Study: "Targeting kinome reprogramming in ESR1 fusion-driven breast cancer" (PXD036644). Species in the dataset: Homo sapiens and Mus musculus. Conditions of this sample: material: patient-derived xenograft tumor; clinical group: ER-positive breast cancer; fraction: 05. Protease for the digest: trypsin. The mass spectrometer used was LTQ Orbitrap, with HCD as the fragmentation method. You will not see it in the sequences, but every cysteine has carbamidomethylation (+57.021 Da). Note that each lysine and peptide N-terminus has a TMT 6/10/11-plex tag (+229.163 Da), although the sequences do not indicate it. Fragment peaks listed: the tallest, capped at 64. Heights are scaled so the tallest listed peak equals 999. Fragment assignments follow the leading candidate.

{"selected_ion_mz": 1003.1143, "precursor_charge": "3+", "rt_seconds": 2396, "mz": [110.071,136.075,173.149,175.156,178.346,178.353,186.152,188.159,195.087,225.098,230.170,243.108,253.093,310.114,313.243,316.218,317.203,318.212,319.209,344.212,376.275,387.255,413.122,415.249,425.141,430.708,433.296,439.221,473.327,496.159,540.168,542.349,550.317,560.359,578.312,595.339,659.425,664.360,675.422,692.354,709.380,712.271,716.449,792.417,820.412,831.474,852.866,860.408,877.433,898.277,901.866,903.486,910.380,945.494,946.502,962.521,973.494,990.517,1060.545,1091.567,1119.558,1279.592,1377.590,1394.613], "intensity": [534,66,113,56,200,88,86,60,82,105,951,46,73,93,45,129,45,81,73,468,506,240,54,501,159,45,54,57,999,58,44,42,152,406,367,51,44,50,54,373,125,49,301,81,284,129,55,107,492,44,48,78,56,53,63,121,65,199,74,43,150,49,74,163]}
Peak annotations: 110.071 -> imm H; 136.075 -> imm Y; 195.087 -> internal HG; 225.098 -> internal DH-CO; 230.170 -> whole tag; 243.108 -> internal NQ; 253.093 -> internal DH; 310.114 -> internal DHG; 316.218 -> a1; 344.212 -> b1; 376.275 -> y1; 387.255 -> a2; 413.122 -> internal CDH; 415.249 -> b2; 425.141 -> internal DHGD; 473.327 -> y2; 542.349 -> y3-H2O; 550.317 -> a3; 560.359 -> y3; 578.312 -> b3; 659.425 -> y4; 664.360 -> a4; 692.354 -> b4; 716.449 -> y5; 792.417 -> a5; 820.412 -> b5; 831.474 -> y6; 860.408 -> b6-NH3; 877.433 -> b6; 946.502 -> y7; 962.521 -> a7; 973.494 -> b7-NH3; 990.517 -> b7; 1060.545 -> y9; 1091.567 -> a8; 1119.558 -> b8; 1279.592 -> b9; 1377.590 -> b10-NH3; 1394.613 -> b10
Putative IDs:
1. NAYNQGLECDHGDDEGGDDGVSPK (prob. 99%)
PTMs: only the fixed ones
Elemental formula: C117[13C]8H189N33[15N]2O49S
Calculated mass: 3006.3303 Da
Precursor error: -3.1 ppm
Bonds covered: 18 of 23
Organism: Homo sapiens
Measured neutral mass: 3006.321 Da
Residues the ladder does not order: H11-E15